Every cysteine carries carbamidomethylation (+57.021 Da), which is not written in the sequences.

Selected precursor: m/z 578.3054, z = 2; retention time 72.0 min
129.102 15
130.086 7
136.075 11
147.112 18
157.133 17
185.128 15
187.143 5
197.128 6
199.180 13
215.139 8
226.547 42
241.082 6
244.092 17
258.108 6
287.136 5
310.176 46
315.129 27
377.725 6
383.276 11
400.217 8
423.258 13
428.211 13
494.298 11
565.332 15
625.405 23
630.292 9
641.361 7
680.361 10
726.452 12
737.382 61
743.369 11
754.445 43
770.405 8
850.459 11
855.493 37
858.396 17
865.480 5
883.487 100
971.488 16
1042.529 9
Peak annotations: 858.396 [y6], 157.133 [a2], 971.488 [y7], 185.128 [b2], 136.075 [Y immonium], 743.369 [y5], 630.292 [y4], 1042.529 [y8]
Interpretation: LALDIYEYR, probable
Precursor error: -0.8 ppm | Matched intensity: 14% | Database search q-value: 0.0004 | Protein: Acetate kinase (ackA, H9UAT5) | Residues: 300-308 | Organism: Fervidobacterium pennivorans | Neutral mass: 1154.596 Da | Residues whose order the peaks leave open: Y6-R9
Likely co-fragmented peptide: LLRIEEELGDAAIYK, charge 3, m/z 578.32; its peaks: 147.112 [y1], 310.176 [y2], 383.276 [b3], 423.258 [y3], 494.298 [y4], 565.332 [y5], 625.405 [b5], 680.361 [y6], 737.382 [y7], 754.445 [b6], 883.487 [b7]

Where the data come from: Biological source: Fervidobacterium pennivorans DSM 9078. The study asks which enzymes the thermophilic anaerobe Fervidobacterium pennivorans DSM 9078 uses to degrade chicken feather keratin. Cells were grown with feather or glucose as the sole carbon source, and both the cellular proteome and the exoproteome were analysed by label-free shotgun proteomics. The sample: strain: DSM 9078; genome: CP003260. Digestion: trypsin. Data acquired on Orbitrap Exploris 480.